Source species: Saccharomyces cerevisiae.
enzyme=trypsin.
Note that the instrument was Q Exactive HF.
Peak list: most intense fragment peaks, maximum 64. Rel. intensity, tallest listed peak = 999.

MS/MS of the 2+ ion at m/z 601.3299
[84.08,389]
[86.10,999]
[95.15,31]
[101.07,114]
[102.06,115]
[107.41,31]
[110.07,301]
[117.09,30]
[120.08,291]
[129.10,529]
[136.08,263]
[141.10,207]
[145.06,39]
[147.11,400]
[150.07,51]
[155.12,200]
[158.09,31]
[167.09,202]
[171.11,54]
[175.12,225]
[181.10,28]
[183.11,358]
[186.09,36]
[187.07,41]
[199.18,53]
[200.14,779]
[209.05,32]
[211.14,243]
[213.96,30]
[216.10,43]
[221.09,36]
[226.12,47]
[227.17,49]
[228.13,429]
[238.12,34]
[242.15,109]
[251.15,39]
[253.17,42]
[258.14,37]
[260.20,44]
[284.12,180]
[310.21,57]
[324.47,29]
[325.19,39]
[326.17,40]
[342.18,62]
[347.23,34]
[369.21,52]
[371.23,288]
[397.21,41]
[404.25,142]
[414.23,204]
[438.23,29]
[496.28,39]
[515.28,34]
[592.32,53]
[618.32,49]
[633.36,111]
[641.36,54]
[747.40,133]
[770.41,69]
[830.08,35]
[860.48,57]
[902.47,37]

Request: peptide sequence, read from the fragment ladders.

Charge 2+ and m/z 601.3299 put the neutral mass of the precursor at 1200.645 Da.

y series (read from the C-terminus; start 19.018, water plus a proton):
y1 147.11: +128.09 = K
y2 260.20: +113.09 = L/I
y3 347.23: +87.03 = S
y4 404.25: +57.02 = G
y6 633.36: +229.11 = a gap consistent with Q + T
y7 747.40: +114.04 = N
y8 860.48: +113.08 = L/I
The whole peptide (MH+) lies 341.17 above the last y ion, matching a gap, not read here

The b ladder begins at 1.007 (a proton) and is read from the N-terminus:
b2 228.13: +227.12 = a gap consistent with A + R, or L/I + N, or Q + V
b3 342.18: +114.05 = N

What the steps support is <gap 227.12>NLN<gap 229.11>GSLK; they leave the rest open. Any L could be I.

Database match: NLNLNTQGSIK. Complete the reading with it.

The gap of 227.12 is NL, calculated 227.127.
The gap of 229.11 is TQ, calculated 229.106.
The peptide's calculated mass is 1200.646 Da.

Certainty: 99%
Annotated peaks:
- y1, 147.11
- y2, 260.20
- y3, 347.23
- y4, 404.25
- y6, 633.36
- y7, 747.40
- y8, 860.48
- b2, 228.13
- b3, 342.18
- y1-H2O, 129.10
- y5-NH3, 515.28
- y5-NH3^2, 258.14
- b4-NH3, 438.23
- a2, 200.14
- parent-H2O^2, 592.32
- immonium K-NH3, 84.08
- immonium L/I, 86.10
- immonium Q, 101.07